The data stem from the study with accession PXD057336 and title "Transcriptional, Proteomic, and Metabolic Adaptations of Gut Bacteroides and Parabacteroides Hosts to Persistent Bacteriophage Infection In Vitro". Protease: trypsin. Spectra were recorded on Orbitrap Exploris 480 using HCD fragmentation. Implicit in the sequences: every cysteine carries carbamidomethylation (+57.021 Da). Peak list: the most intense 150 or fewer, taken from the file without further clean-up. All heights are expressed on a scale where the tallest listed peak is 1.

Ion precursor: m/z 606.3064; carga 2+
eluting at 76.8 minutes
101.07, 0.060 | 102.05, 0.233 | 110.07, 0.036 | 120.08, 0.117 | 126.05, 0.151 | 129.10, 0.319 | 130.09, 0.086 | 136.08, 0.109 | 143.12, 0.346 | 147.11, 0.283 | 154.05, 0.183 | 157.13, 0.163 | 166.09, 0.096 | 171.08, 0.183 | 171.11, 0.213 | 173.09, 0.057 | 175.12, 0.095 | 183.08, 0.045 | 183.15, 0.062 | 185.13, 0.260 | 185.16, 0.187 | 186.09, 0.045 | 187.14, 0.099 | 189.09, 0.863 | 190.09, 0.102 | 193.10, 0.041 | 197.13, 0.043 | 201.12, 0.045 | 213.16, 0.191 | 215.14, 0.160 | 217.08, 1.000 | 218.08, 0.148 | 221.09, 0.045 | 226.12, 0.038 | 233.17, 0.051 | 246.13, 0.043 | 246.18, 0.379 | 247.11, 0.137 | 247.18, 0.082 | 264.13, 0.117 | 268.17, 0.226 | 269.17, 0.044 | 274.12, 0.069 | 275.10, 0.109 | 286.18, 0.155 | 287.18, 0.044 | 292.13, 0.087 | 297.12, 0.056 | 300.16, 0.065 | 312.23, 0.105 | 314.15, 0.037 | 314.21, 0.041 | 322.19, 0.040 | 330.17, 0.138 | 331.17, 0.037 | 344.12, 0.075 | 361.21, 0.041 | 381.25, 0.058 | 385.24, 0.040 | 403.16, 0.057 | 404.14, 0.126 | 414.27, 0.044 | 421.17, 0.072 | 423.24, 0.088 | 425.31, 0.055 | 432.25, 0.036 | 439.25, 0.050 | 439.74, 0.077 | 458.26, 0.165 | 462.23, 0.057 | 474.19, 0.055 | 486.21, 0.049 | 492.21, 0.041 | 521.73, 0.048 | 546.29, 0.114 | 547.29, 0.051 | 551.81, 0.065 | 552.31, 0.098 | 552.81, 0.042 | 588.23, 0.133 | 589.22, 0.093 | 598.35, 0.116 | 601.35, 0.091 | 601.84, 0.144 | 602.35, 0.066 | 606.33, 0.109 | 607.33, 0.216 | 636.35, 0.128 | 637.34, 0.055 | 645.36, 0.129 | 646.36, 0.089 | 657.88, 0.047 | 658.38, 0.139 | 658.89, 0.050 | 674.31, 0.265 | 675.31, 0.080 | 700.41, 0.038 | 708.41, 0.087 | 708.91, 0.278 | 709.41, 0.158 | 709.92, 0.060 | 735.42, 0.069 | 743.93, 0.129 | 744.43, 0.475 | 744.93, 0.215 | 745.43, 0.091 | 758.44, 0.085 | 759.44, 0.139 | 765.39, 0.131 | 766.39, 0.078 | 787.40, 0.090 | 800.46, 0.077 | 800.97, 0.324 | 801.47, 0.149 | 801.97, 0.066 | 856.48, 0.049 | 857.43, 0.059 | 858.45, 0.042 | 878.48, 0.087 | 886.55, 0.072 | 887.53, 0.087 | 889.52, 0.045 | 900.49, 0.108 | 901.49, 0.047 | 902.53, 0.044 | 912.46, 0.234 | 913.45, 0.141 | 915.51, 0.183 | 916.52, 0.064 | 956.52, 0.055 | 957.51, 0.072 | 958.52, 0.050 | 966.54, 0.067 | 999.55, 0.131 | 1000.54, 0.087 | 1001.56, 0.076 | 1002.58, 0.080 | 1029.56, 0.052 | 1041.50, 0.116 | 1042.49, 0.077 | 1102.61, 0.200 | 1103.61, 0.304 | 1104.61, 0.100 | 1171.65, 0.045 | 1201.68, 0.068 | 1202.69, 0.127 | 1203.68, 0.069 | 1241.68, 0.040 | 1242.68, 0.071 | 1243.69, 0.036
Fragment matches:
ion	m/z
y1 +R	175.12
y2 +F	322.19
y3 +T	423.24
y5 +NV	636.35
y6 +E	765.39
y7 +F	912.46
y8 +E	1041.50
b2 +GL	171.11
b3 +E	300.16
a2	143.12
Imm-E	102.05
Imm-F	120.08
y6 13C	766.39
y7 13C	913.45
y8 13C	1042.49
Proposed peptide: GLEFENVTFR
Posterior probability: 0.90
Also possible: n/a
Mods: none; Calculated mass: 1210.5982 Da; Bond coverage: 7 of 9; Residues whose order the peaks leave open: G1-L2, N6-V7
Probable second peptide in the scan: SEIATLVTDKIVNADVK, 3+, precursor 606.01. Ions: y1 147.11, b2 217.08, y2 246.18, b3 330.17, y3 361.21, y4 432.25, y5 546.29, y6 645.36, y7 758.44, y9 1001.56, y10 1102.61, y11 1201.68